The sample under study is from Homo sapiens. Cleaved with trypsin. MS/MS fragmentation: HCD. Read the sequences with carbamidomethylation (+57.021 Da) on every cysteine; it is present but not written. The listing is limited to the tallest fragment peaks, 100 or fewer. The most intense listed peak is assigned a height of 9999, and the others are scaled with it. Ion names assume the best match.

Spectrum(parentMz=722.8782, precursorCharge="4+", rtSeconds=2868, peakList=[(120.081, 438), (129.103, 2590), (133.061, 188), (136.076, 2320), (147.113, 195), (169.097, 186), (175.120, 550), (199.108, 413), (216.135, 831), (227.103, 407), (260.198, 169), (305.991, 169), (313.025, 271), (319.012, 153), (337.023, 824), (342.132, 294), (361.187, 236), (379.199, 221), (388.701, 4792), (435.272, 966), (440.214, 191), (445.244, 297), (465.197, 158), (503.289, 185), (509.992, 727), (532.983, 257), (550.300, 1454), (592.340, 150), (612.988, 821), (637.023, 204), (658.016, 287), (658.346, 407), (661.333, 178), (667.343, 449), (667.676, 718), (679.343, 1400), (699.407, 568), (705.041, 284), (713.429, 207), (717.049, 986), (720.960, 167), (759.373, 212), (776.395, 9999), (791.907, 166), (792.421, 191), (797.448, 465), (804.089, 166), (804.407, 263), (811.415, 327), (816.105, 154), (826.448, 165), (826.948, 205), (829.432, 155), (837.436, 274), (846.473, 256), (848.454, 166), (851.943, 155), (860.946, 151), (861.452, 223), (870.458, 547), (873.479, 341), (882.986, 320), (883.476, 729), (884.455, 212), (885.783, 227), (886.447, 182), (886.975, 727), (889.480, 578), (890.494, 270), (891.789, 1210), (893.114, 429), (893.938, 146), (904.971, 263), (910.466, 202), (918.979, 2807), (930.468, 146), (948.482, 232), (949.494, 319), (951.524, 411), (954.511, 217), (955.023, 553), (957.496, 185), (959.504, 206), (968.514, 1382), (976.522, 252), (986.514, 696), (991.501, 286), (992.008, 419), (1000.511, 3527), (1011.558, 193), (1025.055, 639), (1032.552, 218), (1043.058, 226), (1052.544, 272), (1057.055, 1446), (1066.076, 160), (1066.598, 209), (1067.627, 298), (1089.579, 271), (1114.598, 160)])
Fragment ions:
imm(F)	120.081
imm(Y)	136.076
y1	175.120
b2-17	199.108
b2	216.135
PE internal	227.103
PED internal	342.132
b3-18	361.187
b3	379.199
y6^2	388.701
y3	435.272
y7^2	445.244
y4	550.300
b16^3	612.988
y5-18	661.333
b17^3	667.343
b17^3 iso1	667.676
y5	679.343
b18^3	705.041
y6-17	759.373
y6	776.395
y14^2	826.448
y14^2 iso1	826.948
y21^3	837.436
y15^2	882.986
y7	889.480
y22^3	891.789
b16-17^2	910.466
b16^2	918.979
y16^2	951.524
b17-18^2	991.501
b17-18^2 iso1	992.008
b17^2	1000.511
y8	1052.544
b18^2	1057.055
Rank 1: SKYTM(ox)MKTHLLRTSAAYLPEDFIR
ID confidence: low, 55%
Not ruled out: SKYTMM(ox)KTHLLRTSAAYLPEDFIR (low, 45%)
Source protein: Interleukin-1 receptor-associated kinase-like 2 (IRAK2, O43187)
Residues: 365-388